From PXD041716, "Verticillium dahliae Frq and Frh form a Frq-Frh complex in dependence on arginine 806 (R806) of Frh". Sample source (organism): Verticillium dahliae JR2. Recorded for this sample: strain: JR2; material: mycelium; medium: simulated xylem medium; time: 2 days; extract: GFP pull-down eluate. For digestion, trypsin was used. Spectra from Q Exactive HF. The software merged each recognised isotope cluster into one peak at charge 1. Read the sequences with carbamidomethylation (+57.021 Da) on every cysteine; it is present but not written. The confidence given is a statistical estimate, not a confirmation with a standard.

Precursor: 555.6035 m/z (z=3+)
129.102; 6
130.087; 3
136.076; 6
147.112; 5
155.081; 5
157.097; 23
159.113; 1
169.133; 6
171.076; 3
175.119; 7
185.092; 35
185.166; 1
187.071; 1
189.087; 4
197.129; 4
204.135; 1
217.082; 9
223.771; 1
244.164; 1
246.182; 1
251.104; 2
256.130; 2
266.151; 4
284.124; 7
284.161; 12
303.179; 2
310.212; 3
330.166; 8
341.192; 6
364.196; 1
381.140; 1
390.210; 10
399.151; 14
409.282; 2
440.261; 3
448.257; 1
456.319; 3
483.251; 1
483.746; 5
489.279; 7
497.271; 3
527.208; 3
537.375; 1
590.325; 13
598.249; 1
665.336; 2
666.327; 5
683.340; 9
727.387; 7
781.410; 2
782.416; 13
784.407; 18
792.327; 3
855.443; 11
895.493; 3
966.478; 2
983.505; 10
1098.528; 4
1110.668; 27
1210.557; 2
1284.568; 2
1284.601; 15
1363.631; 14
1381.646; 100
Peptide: SPVPGEDQAGHTVSQR
Certainty: secure, 99%
PTMs: none
Theoretical neutral mass: 1663.7914 Da
Matched intensity: 70%
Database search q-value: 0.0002
From protein: NADH-ubiquinone reductase complex 1 MLRQ subunit (BJF96_g216, A0A2J8F1I8)
Protein positions: 18-33
Precursor neutral mass: 1663.789 Da
Order not shown by the fragments: S1-P2, G5-E6
What each peak is: 1381.646 (y13); 185.092 (b2); 157.097 (a2); 784.407 (y7); 1284.601 (y12); 399.151 (int. PGED); 1363.631 (y13-H2O); 590.325 (y5); 284.161 (b3); 855.443 (y8); 390.210 (y3); 983.505 (y9); 284.124 (int. PGE); 727.387 (y6); 489.279 (y4); 175.119 (y1); 169.133 (int. PV-CO); 155.081 (int. PG); 483.746 (y9-NH3^2); 197.129 (int. PV); 1098.528 (y10); 266.151 (b3-H2O); 527.208 (int. PGEDQ); 303.179 (y2); 1210.557 (y11-NH3); 966.478 (y9-NH3); 187.071 (int. GE); 598.249 (int. PGEDQA); 364.196 (y6^2); 483.251 (y9-H2O^2)